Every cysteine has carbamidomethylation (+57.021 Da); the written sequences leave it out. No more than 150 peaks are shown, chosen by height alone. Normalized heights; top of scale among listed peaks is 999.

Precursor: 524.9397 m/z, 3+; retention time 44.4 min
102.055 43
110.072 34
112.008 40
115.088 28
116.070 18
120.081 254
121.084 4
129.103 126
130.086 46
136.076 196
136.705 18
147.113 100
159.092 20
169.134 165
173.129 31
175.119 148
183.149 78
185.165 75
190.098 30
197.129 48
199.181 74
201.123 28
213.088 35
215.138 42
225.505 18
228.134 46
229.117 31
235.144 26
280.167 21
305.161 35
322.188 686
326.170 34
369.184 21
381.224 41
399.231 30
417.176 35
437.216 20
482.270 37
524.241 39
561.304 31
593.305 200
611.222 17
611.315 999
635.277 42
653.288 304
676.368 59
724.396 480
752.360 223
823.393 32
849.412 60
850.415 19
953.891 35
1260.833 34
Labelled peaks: 175.119 [y1 +R]; 322.188 [y2 +F]; 437.216 [y3 +D]; 653.288 [y5 +ES]; 752.360 [y6 +V]; 849.412 [y7 +P]; 399.231 [b3 +ELR]; 611.315 [b5 +PD]; 724.396 [b6 +I]; 305.161 [y2-NH3]; 635.277 [y5-H2O]; 381.224 [b3-H2O]; 593.305 [b5-H2O]; 102.055 [a1]; 215.138 [a2]; 169.134 [int PV-CO]; 197.129 [int PV]; 201.123 [int DI-CO]; 213.088 [int PD]; 229.117 [int DI]; 326.170 [int PDI]; 482.270 [int LRPD]; 120.081 [F immonium]; 121.084 [F immonium 13C]; 850.415 [y7 13C]
Best match: ELRPDIPVESDFR
Confidence in the match: 0.99
Molecular formula: C69H109N19O23; Theoretical neutral mass: 1571.7944 Da; Mass error: +1.8 ppm; From protein: YibE/F family protein (TPE_0396, S5ZK04); Residues: 89-101; Neutral mass: 1571.797 Da

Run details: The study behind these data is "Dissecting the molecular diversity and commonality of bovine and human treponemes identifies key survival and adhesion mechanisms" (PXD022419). Recorded for this sample: organism: Treponema pedis; material: cell pellet. The protein sample was treated with trypsin for digestion. MS used: Q Exactive.